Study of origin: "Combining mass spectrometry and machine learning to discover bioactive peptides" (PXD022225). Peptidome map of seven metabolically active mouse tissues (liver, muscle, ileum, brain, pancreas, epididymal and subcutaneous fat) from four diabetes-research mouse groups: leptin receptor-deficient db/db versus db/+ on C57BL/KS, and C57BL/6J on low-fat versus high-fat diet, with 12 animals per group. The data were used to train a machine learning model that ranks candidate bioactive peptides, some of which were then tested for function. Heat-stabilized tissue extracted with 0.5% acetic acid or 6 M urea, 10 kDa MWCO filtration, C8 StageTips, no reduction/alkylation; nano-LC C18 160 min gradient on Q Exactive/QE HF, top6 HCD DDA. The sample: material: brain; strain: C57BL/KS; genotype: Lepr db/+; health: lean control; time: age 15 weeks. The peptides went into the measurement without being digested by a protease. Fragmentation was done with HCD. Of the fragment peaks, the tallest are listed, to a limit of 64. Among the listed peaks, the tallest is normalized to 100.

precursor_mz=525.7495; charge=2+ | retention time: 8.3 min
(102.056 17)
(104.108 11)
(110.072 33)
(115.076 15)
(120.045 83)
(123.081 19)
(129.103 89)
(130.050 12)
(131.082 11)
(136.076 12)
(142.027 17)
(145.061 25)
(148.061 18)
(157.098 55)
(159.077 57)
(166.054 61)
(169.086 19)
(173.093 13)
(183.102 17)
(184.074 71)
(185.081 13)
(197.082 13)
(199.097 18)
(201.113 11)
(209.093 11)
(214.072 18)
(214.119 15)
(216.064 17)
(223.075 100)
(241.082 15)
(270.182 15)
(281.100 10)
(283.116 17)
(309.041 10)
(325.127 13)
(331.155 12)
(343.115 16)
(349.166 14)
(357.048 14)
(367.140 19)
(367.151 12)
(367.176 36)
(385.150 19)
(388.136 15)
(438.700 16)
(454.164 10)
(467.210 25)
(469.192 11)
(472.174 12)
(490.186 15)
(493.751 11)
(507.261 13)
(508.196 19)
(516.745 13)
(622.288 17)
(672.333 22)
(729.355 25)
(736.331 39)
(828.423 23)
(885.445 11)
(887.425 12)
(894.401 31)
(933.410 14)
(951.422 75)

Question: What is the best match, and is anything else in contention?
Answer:
* VGGTNDKGVGM(ox)	near certain

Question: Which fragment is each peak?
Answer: 166.05: y1+; 223.08: y2+; 507.26: y5+; 622.29: y6+; 736.33: y7+; 894.40: y9+; 951.42: y10+; 157.10: b2+; 214.12: b3+; 672.33: b7+; 729.36: b8+; 828.42: b9+; 885.45: b10+; 102.06: y1-CH4SO+; 159.08: y2-CH4SO+; 438.70: y9-H2O++; 887.43: y10-CH4SO+; 933.41: y10-H2O+; 467.21: y10-H2O++; 129.10: a2+; 493.75: p-CH4SO++; 516.75: p-H2O++

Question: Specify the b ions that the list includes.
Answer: b2, b3, b7, b8, b9 and b10.

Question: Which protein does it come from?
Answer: Heme-binding protein 1 (Hebp1, Q9R257), residues 66 to 76.